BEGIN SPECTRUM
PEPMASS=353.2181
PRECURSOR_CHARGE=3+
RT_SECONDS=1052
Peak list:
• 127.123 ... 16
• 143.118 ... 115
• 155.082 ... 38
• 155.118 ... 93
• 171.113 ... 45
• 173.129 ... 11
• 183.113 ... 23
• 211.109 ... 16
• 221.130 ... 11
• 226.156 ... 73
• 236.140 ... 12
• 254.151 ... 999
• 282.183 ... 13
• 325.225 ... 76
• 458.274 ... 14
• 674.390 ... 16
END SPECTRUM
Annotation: no assignments
Ranked matches: not identified
Precursor neutral mass: 1056.632 Da

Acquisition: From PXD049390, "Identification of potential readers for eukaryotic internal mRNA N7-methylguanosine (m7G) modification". Species sampled: Homo sapiens. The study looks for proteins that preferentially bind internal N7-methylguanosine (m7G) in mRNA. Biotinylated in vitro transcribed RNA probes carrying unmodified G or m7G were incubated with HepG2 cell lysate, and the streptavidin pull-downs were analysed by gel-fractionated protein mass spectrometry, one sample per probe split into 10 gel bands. Sample details: strain: HepG2; material: cell lysate; extract: biotinylated RNA probe streptavidin pull-down; fraction: gel band 05. The proteins underwent trypsin digestion. The experiment used Orbitrap Fusion Lumos as its mass spectrometer.